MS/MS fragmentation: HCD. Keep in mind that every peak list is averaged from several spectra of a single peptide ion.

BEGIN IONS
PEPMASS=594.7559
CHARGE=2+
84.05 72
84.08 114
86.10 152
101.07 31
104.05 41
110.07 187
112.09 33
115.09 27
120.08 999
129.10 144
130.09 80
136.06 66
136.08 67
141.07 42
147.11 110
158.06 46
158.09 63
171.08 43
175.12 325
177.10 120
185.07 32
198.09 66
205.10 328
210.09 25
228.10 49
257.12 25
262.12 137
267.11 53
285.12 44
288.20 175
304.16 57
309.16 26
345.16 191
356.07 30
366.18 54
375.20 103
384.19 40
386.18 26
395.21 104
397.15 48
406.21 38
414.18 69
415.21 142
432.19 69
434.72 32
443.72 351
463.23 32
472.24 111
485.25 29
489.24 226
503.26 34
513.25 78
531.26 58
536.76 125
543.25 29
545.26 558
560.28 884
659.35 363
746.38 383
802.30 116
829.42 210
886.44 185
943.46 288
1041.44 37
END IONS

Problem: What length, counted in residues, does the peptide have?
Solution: It has 11 residues.

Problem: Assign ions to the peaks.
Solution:
84.05  E-H2O immonium
112.09  R-NH3 immonium
120.08  F immonium
158.09  y1-NH3
175.12  y1
177.10  a2
205.10  b2
257.12  int(ANA)
262.12  b3
304.16  y2
345.16  b4-H3PO4
375.20  y3
415.21  y8-H3PO4^2+
432.19  b5-H3PO4
443.72  y9-H3PO4^2+
472.24  y10-H3PO4^2+
489.24  y4
531.26  b6-H3PO4
543.25  y5-NH3
560.28  y5
659.35  y6
746.38  y7
829.42  y8-H3PO4
886.44  y9-H3PO4
943.46  y10-H3PO4
1041.44  y10

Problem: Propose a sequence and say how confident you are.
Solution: FGGT(ph)SVANAER
Probability correct: 0.99
Other possibilities: none

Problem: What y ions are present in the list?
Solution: y1, y2, y3, y4, y5, y6, y7 and y10.

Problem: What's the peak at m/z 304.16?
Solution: The identity of the m/z 304.16 peak is y2: the last 2 residues (ER), charge 1+.

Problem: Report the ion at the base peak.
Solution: For m/z 120.08, the assignment is F immonium: the immonium ion of phenylalanine.

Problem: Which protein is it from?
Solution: Bifunctional aspartokinase/homoserine dehydrogenase 1 (thrA, P00561), residues 6 to 16.